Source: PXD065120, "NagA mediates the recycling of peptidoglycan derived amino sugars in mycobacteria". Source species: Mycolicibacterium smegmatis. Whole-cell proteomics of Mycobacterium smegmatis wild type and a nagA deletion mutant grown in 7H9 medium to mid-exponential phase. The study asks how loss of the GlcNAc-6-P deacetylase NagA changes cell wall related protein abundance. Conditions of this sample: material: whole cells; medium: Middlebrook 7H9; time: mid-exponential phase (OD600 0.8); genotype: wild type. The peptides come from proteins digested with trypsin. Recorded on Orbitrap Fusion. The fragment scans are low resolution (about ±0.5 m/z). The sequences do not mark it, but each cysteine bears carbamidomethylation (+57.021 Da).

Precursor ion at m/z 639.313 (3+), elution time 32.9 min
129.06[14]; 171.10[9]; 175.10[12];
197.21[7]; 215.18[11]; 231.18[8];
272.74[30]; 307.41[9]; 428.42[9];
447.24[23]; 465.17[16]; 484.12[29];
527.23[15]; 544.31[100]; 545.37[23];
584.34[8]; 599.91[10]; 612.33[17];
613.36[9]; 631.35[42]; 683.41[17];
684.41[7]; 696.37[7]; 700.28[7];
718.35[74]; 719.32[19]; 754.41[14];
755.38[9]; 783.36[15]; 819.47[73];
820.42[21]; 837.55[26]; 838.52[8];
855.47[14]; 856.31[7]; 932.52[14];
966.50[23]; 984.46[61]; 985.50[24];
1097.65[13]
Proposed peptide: GAAAGHFAATEITSSPGSQR
Estimated probability: 99%
Other candidates: none
Mods: none
Intensity explained: 83%
Bonds covered: 13 of 19
Neutral mass: 1914.917 Da
Ion assignments: b2 at 129.06; y1 at 175.10; y5 2+ at 272.74; b10 2+ at 428.42; y4 at 447.24; b6 at 465.17; y5-NH3 at 527.23; y5 at 544.31; y5 isotope at 545.37; a7 at 584.34; b13 2+ at 599.91; b7 at 612.33; y6 at 631.35; b8 at 683.41; b8 isotope at 684.41; y7-H2O at 700.28; y7 at 718.35; y7 isotope at 719.32; b9 at 754.41; y8 at 819.47; y8 isotope at 820.42; b10 at 855.47; b10 isotope at 856.31; y9 at 932.52; b11-H2O at 966.50; b11 at 984.46; b11 isotope at 985.50; b12 at 1097.65